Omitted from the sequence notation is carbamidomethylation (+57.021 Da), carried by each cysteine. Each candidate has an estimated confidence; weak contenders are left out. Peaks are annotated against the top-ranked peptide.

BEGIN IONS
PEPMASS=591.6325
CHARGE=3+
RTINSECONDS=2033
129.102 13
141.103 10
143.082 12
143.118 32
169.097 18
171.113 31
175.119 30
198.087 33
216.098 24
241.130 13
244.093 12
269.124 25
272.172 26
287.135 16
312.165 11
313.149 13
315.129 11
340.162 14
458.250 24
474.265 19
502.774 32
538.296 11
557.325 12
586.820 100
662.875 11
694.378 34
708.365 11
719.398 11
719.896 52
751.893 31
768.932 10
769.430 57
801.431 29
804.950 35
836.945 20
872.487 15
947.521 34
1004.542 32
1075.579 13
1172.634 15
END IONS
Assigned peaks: 586.820: y11(2+), 694.378: y5, 947.521: y8, 198.087: b3-18, 502.774: y9(2+), 1004.542: y9, 175.119: y1, 272.172: y2, 269.124: b4-18, 458.250: y3, 216.098: b3, 474.265: y8(2+), 169.097: internal PA, 287.135: b4, 1172.634: y11, 340.162: b5-18, 1075.579: y10, 557.325: y4, 244.093: internal AGD, 143.082: internal AA, 708.365: y14(2+), 538.296: y10(2+), 315.129: internal AAGD, 141.103: internal PA-28
Peptide call: AGSAAAGDPAGPGVHVWPR (confident)
Mods: none; Elemental formula: C78H117N25O23; Monoisotopic mass: 1771.8754 Da; Bond coverage: 12 of 18; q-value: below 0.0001; Neutral mass: 1771.876 Da; Order not fixed by the main ion series: A1-S3, A6-D8, P12-V14

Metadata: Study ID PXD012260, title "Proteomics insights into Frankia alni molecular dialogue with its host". The sample is from Frankia alni ACN14a. Experimental condition: strain: ACN14a. Peptides were produced with trypsin as the protease. The instrument used was Q Exactive.